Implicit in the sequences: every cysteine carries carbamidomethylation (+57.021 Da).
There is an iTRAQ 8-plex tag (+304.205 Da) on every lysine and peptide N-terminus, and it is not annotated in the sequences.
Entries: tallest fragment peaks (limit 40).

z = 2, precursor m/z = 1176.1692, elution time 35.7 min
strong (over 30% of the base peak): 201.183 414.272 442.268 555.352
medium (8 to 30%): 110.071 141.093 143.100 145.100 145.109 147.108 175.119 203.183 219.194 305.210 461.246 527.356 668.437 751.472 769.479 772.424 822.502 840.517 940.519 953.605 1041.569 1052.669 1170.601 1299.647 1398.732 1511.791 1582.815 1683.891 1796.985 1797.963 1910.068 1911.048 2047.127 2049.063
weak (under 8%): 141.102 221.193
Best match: HLLTALVEETPAPTITANR
Confidence in the match: very strong
Formula: C97[13C]7H175N28[15N]O32; Calculated mass: 2350.3163 Da; Mass error: +3.2 ppm; Intensity explained: 70%; Backbone bonds with an ion: 13 of 18; Protein match: Elongation factor EF-G (fus, B0JHL1); Measured neutral mass: 2350.324 Da; Stretches of unproven order: P11-A12, P13-I15, T16-N18
Identified fragments:
  110.071 imm(H)
  175.119 y1
  305.210 intact tag
  414.272 a1
  442.268 b1
  461.246 y4
  527.356 a2
  555.352 b2
  668.437 b3
  751.472 b4-H2O
  769.479 b4
  772.424 y7
  822.502 b5-H2O
  840.517 b5
  940.519 y9
  953.605 b6
  1041.569 y10
  1052.669 b7
  1170.601 y11
  1299.647 y12
  1398.732 y13
  1511.791 y14
  1582.815 y15
  1683.891 y16
  1796.985 y17
  1910.068 y18

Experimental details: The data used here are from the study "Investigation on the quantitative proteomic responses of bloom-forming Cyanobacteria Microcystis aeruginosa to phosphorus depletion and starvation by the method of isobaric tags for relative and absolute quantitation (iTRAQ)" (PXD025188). The origin of the sample is Microcystis aeruginosa. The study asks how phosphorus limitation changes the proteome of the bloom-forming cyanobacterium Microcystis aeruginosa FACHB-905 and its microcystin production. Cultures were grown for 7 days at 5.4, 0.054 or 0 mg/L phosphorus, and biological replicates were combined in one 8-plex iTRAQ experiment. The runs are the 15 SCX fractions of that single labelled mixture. The sample: strain: FACHB-905; material: cells; medium: BG-11 with varied phosphorus; time: 7 days; mixed conditions: phosphorus 5.4 mg/L (2 replicates), 0.054 mg/L (3 replicates), 0 mg/L (3 replicates); fraction: SCX fraction 10. Enzymatic digestion was performed using trypsin. The instrument in this experiment was Q Exactive HF; ions were fragmented by HCD.